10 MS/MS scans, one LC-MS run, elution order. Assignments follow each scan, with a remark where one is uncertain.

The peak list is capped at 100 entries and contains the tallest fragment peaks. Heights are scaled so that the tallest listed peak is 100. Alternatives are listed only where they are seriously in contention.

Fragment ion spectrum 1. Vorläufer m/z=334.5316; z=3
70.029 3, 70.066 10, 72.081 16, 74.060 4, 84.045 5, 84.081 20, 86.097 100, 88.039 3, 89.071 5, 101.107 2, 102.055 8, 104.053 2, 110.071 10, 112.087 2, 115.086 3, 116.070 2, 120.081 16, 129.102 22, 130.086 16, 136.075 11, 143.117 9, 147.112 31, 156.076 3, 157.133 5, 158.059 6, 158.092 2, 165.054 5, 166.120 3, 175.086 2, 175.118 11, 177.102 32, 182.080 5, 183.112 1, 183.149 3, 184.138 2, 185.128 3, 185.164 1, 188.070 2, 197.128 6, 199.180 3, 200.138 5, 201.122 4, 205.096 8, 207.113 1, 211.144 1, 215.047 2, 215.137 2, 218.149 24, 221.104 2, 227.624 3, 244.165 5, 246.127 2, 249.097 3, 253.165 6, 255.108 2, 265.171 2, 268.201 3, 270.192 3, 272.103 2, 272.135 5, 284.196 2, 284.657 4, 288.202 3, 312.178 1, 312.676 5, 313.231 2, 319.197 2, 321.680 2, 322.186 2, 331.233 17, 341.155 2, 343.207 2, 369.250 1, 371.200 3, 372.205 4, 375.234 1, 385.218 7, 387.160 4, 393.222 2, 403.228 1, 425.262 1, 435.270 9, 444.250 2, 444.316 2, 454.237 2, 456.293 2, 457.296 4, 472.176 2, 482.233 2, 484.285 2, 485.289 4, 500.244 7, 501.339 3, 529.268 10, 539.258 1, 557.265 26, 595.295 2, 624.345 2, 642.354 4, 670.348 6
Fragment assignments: 147.112 [y1+ +K], 74.060 [y1++], 218.149 [y2+ +A], 331.233 [y3+ +L], 166.120 [y3++], 444.316 [y4+ +L], 197.128 [b2+ +VP], 129.102 [y1-H2O+], 130.086 [y1-NH3+], 200.138 [y2-H2O+], 201.122 [y2-NH3+], 539.258 [b6-H2O+], 157.133 [int. LA-CO], 185.128 [int. LA], 70.066 [immonium P], 72.081 [immonium V], 84.081 [immonium K-NH3], 86.097 [immonium L/I], 101.107 [immonium K], 104.053 [immonium M]
First choice: VPGATMLLAK via the M+1 peak - 90%
Modified residues: none
Formula: C45H81N11O12S
Matched intensity: 46%
Bonds covered: 5 of 9
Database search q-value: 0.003

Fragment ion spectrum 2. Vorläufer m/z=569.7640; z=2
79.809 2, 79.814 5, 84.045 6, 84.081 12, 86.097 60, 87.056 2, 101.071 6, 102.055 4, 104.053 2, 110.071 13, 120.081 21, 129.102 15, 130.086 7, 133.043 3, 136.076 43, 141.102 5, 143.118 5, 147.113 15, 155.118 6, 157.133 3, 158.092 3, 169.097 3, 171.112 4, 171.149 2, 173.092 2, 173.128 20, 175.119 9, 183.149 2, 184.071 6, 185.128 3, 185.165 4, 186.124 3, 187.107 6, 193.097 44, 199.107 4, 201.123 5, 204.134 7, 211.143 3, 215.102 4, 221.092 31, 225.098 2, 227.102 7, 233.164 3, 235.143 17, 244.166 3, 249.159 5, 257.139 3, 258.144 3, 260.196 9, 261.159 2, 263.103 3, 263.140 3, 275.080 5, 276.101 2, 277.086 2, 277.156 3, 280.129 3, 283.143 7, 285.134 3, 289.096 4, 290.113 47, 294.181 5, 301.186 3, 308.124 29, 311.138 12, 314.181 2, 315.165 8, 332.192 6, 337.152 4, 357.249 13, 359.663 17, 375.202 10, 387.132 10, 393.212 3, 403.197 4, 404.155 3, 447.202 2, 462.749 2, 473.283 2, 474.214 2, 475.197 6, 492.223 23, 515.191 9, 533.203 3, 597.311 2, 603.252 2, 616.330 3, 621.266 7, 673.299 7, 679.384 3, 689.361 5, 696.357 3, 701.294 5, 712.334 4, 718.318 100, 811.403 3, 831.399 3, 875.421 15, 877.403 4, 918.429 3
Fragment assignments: none
First choice: not identified

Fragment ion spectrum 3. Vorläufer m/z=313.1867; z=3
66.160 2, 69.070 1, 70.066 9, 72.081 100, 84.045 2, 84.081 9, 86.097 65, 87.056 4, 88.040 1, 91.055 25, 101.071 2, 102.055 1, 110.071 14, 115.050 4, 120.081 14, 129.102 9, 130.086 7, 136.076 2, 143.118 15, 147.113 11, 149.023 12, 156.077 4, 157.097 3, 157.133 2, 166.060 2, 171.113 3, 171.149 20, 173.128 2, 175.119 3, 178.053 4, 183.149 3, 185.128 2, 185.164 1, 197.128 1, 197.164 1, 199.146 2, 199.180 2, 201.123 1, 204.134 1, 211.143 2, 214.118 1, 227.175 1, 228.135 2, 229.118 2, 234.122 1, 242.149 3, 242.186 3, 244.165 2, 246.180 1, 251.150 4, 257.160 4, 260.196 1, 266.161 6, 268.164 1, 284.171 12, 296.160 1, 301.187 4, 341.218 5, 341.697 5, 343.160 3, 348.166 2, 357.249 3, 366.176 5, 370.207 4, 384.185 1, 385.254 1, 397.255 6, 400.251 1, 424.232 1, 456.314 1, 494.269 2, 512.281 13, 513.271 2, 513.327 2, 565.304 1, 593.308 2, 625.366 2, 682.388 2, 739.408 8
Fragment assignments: 147.113 [y1+ +K], 284.171 [y2+ +H], 397.255 [y3+ +I], 512.281 [y4+ +D], 625.366 [y5+ +L], 682.388 [y6+ +G], 341.697 [y6++], 228.135 [y6+++], 739.408 [y7+ +G], 370.207 [y7++], 199.146 [b2+ +VV], 129.102 [y1-H2O+], 130.086 [y1-NH3+], 266.161 [y2-H2O+], 494.269 [y4-H2O+], 171.149 [a2+], 87.056 [int. GG-CO], 115.050 [int. GG], 143.118 [int. GL-CO], 157.097 [int. VG], 171.113 [int. GL], 201.123 [int. LD-CO], 214.118 [int. VGG], 229.118 [int. LD], 251.150 [int. IH], 343.160 [int. GGLD], 366.176 [int. DIH], 72.081 [immonium V], 84.081 [immonium K-NH3], 86.097 [immonium L/I], 88.040 [immonium D], 110.071 [immonium H]
First choice: VVGGLDIHK - 99%
Modified residues: none
Formula: C42H72N12O12
Matched intensity: 71%
Bonds covered: 7 of 8
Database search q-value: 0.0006

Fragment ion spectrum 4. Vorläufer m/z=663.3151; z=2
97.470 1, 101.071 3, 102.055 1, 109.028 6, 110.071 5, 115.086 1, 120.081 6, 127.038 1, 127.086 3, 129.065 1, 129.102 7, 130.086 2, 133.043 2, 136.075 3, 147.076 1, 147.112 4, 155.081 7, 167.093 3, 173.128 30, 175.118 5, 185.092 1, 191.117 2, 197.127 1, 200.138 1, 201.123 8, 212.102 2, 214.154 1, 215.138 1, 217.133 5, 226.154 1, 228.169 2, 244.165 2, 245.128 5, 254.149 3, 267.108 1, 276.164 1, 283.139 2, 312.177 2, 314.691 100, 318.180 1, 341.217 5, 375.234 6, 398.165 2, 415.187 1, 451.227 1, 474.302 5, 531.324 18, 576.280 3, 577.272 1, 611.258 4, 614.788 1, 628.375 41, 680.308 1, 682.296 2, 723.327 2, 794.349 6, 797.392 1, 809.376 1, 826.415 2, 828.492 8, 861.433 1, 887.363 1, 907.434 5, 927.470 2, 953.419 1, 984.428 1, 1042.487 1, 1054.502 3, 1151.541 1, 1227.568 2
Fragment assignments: 147.112 [y1+ +K], 680.308 [y6+], 794.349 [y7+ +N], 907.434 [y8+ +I], 1054.502 [y9+ +F], 576.280 [y10++ +P], 129.102 [y1-H2O+], 130.086 [y1-NH3+], 147.076 [a2+], 102.055 [immonium E], 120.081 [immonium F]
First choice: SSPFINSTDTEK - 90%
Modified residues: none
Formula: C56H88N14O23
Matched intensity: 11%
Bonds covered: 6 of 11
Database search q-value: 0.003

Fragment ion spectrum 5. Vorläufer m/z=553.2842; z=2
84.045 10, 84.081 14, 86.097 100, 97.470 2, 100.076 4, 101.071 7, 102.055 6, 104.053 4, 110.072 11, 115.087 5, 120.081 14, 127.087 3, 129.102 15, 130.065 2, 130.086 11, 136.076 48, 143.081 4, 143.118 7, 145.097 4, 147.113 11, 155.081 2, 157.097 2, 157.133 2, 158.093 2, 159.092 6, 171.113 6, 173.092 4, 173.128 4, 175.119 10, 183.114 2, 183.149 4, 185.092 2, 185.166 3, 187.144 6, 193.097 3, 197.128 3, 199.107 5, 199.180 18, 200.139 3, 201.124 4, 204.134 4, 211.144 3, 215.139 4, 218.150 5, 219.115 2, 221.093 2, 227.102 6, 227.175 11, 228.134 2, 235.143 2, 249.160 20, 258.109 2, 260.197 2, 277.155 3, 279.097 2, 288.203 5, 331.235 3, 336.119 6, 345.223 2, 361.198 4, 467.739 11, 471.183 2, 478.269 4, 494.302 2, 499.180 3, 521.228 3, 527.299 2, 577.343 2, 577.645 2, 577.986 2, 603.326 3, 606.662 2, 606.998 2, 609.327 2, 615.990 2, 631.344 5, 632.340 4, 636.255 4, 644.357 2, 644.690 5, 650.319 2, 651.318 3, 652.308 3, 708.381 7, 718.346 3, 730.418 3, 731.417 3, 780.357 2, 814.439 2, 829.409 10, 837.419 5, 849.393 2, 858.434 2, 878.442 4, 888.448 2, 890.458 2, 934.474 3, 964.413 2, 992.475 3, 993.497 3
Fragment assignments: 147.113 [y1+ +K], 218.150 [y2+ +A], 331.235 [y3+ +L], 494.302 [y4+ +Y], 609.327 [y5+ +D], 829.409 [y7+ +GY], 992.475 [y8+ +Y], 277.155 [b2+ +LY], 129.102 [y1-H2O+], 130.086 [y1-NH3+], 200.139 [y2-H2O+], 201.124 [y2-NH3+], 249.160 [a2+], 336.119 [int. GYD], 499.180 [int. YGYD], 84.081 [immonium K-NH3], 86.097 [immonium L/I], 136.076 [immonium Y]
First choice: LYGYDYLAK - 95%
Modified residues: none
Formula: C54H76N10O15
Matched intensity: 44%
Bonds covered: 7 of 8
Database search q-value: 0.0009

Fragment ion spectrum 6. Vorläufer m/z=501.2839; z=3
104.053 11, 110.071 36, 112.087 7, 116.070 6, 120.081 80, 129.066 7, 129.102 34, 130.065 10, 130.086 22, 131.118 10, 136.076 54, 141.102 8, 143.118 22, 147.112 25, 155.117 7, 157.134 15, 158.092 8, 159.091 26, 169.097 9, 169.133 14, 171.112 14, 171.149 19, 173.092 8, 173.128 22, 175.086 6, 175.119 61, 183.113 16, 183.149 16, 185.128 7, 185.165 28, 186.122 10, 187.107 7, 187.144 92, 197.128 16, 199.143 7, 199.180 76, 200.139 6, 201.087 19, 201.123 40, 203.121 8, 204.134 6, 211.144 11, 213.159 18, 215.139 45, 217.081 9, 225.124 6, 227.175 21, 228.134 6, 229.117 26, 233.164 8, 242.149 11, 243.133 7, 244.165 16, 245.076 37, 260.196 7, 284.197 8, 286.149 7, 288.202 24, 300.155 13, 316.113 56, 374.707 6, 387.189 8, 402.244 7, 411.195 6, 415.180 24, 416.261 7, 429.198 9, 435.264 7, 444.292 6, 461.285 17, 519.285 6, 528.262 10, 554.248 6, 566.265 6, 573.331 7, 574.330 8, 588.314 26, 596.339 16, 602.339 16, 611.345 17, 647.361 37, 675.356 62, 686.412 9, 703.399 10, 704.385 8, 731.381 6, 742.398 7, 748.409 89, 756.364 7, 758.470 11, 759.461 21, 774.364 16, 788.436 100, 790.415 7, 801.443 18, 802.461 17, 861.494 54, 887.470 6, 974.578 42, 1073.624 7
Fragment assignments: 175.119 [y1+ +R], 461.285 [y3+ +TK[+57.0215]], 647.361 [y4+ +W], 748.409 [y5+ +T], 374.707 [y5++], 861.494 [y6+ +I], 974.578 [y7+ +L], 229.117 [b2+ +ID], 429.198 [b4+ +EA], 528.262 [b5+ +V], 158.092 [y1-NH3+], 731.381 [y5-NH3+], 201.123 [a2+], 284.197 [int. AVL], 300.155 [int. EAV], 316.113 [int. DEA], 415.180 [int. DEAV], 112.087 [immonium R-NH3], 159.091 [immonium W]
First choice: IDEAVLITWTK[+57.0215]R - 75%; alternatively anything else - 25%

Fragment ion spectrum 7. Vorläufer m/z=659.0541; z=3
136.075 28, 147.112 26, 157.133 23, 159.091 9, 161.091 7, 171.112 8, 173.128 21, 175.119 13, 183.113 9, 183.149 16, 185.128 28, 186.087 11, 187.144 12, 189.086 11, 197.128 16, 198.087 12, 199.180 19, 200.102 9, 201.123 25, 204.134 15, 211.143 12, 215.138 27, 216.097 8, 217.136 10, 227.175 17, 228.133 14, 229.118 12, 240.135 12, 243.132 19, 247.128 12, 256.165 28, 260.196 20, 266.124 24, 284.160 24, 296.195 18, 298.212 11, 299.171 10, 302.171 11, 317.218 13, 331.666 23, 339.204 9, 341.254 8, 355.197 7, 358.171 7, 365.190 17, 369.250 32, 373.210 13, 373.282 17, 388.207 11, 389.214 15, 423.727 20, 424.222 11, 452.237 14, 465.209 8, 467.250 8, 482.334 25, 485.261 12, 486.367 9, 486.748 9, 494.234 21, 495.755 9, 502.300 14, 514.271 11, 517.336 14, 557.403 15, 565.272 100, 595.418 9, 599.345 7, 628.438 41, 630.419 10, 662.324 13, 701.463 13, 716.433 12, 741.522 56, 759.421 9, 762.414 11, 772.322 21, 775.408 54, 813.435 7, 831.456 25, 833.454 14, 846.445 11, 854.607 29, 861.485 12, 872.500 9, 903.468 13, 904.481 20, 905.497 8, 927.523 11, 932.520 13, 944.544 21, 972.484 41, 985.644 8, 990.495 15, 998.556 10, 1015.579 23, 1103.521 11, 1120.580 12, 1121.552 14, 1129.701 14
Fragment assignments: 147.112 [y1+ +K], 260.196 [y2+ +L], 373.282 [y3+ +L], 187.144 [y3++], 486.367 [y4+ +I], 557.403 [y5+ +A], 628.438 [y6+ +A], 741.522 [y7+ +L], 854.607 [y8+ +I], 985.644 [y9+ +M], 1129.701 [y11+ +GS], 266.124 [b2+ +AH[+57.0215]], 365.190 [b3+ +V], 494.234 [b4+ +E], 565.272 [b5+ +A], 662.324 [b6+ +P], 331.666 [b6++], 775.408 [b7+ +I], 388.207 [b7++], 846.445 [b8+ +A], 423.727 [b8++], 903.468 [b9+ +G], 452.237 [b9++], 990.495 [b10+ +S], 495.755 [b10++], 972.484 [b10-H2O+], 486.748 [b10-H2O++], 1103.521 [b11-H2O+], 198.087 [int. AGS-H2O], 216.097 [int. AGS], 256.165 [int. LAA], 298.212 [int. ILA], 339.204 [int. PIAG], 369.250 [int. ILAA]
First choice: AH[+57.0215]VEAPIAGSMILAAILLK - 50%; alternatively [+57.0215]-AHVEAPIAGSMILAAILLK - 25%; alternatively anything else - 25%
Localization is not certain.

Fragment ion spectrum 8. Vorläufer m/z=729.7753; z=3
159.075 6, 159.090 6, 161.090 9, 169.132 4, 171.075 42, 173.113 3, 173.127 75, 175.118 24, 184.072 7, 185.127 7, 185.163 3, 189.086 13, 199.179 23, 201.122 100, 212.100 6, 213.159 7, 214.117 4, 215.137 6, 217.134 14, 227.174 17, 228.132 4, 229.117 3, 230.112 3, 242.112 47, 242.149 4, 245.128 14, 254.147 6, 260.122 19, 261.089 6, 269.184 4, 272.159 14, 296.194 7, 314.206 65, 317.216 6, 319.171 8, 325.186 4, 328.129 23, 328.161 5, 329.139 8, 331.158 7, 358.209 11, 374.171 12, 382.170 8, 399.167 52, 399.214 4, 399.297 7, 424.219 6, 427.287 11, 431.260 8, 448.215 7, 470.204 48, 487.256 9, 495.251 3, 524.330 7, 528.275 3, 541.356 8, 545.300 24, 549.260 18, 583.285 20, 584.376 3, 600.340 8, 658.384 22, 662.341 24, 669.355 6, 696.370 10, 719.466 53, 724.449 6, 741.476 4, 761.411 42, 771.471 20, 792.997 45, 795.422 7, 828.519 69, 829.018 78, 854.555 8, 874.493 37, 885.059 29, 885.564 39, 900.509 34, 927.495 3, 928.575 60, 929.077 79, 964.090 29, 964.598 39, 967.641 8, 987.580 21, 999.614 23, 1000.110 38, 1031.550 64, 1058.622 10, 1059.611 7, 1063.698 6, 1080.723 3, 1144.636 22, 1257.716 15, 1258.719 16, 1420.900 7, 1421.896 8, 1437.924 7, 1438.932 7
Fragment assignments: 175.118 [y1+ +R], 541.356 [y4+ +PLR], 741.476 [y6+ +TV], 854.555 [y7+ +L], 967.641 [y8+ +L], 1080.723 [y9+ +L], 1437.924 [y12+ +PFL], 719.466 [y12++], 792.997 [y13++ +F], 828.519 [y14++ +A], 885.059 [y15++ +L], 928.575 [y16++ +S], 964.090 [y17++ +A], 999.614 [y18++ +A], 189.086 [b2+ +ST], 260.122 [b3+ +A], 331.158 [b4+ +A], 524.330 [y4-NH3+], 724.449 [y6-NH3+], 1063.698 [y9-NH3+], 1420.900 [y12-NH3+], 171.075 [b2-H2O+], 242.112 [b3-H2O+], 161.090 [a2+], 212.100 [int. AAS-H2O], 230.112 [int. AAS], 254.147 [int. ASL-H2O], 272.159 [int. ASL], 296.194 [int. LTV-H2O], 314.206 [int. LTV], 358.209 [int. PFL], 427.287 [int. LLTV], 584.376 [int. PFLLL], 829.018 [y14++ 13C], 885.564 [y15++ 13C], 929.077 [y16++ 13C], 964.598 [y17++ 13C], 1000.110 [y18++ 13C], 1421.896 [y12-NH3+ 13C], 1438.932 [y12+ 13C]
First choice: STAASLAFPFLLLLTVPLRR via the M+1 peak - 99%
Modified residues: none
Formula: C104H172N26O25
Matched intensity: 49%
Bonds covered: 13 of 19
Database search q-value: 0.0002

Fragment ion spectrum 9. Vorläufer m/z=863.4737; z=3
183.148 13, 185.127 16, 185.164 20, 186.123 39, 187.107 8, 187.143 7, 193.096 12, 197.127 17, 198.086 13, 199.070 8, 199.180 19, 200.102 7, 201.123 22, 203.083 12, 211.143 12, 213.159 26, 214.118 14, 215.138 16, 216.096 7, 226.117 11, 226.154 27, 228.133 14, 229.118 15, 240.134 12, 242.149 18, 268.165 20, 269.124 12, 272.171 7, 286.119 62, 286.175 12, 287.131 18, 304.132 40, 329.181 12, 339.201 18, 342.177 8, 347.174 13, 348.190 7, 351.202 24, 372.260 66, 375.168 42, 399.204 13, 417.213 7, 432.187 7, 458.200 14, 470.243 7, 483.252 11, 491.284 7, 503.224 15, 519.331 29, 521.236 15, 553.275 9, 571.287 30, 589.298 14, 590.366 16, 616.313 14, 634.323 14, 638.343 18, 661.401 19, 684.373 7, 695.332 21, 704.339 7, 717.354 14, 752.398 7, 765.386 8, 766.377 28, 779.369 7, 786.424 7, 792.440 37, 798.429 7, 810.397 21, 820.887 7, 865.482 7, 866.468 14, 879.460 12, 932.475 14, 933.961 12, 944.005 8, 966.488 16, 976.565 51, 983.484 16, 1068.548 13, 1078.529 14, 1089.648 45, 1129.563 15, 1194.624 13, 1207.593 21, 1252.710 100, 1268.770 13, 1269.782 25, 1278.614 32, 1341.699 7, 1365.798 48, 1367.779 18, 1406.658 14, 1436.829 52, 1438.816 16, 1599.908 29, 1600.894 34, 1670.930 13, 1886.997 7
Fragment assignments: 372.260 [y3+ +PKK], 519.331 [y4+ +F], 590.366 [y5+ +A], 661.401 [y6+ +A], 792.440 [y7+ +M], 976.565 [y9+ +LA], 1089.648 [y10+ +L], 1252.710 [y11+ +Y], 1365.798 [y12+ +I], 1436.829 [y13+ +A], 1599.908 [y14+ +Y], 1670.930 [y15+ +A], 304.132 [b3+ +ATM], 375.168 [b4+ +A], 589.298 [b6+ +LT], 286.119 [b3-H2O+], 470.243 [b5-H2O+], 571.287 [b6-H2O+], 684.373 [b7-H2O+], 347.174 [a4+], 198.086 [int. GGT-H2O], 216.096 [int. GGT], 228.133 [int. LGG], 268.165 [int. ALT-H2O], 286.175 [int. ALT], 329.181 [int. TLGG], 348.190 [int. YAI], 417.213 [int. TMAL]
First choice: ATMALTLGGTAYAIYLLAMAAFPKK via the M+1 peak - 99%
Modified residues: none
Formula: C121H195N27O31S2
Matched intensity: 44%
Bonds covered: 15 of 24
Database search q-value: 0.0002

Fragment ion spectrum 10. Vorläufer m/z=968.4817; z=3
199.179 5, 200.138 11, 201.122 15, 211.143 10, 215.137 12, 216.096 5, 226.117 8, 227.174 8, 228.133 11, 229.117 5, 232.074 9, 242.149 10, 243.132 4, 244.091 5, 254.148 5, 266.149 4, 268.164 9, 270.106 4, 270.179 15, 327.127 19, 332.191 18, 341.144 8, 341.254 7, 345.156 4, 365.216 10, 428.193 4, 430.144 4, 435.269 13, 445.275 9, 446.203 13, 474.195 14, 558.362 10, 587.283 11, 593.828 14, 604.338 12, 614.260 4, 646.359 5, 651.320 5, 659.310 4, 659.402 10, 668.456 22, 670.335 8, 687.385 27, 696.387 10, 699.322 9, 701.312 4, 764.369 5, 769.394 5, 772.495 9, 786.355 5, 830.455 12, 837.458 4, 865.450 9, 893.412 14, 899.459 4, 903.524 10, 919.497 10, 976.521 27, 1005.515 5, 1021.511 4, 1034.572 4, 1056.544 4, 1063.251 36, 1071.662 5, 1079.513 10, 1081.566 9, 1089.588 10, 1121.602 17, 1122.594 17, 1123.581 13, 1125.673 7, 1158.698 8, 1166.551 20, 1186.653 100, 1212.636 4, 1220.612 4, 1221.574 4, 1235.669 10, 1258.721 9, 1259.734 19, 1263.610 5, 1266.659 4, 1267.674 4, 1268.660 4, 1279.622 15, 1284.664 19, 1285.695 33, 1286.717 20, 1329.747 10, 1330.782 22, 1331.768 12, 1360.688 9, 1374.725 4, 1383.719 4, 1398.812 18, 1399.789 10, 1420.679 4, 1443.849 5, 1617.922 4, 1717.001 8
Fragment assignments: 332.191 [y3+ +GQK], 445.275 [y4+ +I], 558.362 [y5+ +L], 659.402 [y6+ +T], 772.495 [y7+ +L], 903.524 [y8+ +M], 1034.572 [y9+ +M], 1121.602 [y10+ +S], 1284.664 [y11+ +Y], 232.074 [b2+ +AC[+57.0215]], 345.156 [b3+ +L], 446.203 [b4+ +T], 1266.659 [y11-H2O+], 428.193 [b4-H2O+], 701.312 [b6-H2O+]
First choice: AC[+57.0215]LTLC[+57.0215]SPGTSLENIYSMMLTLIGQK via the M+2 peak - 85%; alternatively anything else - 15%
Modified residues: carbamidomethylation on C2 and carbamidomethylation on C6
Formula: C124H209N31O40S4
Matched intensity: 13%
Bonds covered: 12 of 25
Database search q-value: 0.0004

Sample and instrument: Material from Mus musculus was analysed. The sample: genotype: wild type. Digestion of the proteins employed trypsin. Instrument: Q Exactive Plus, HCD.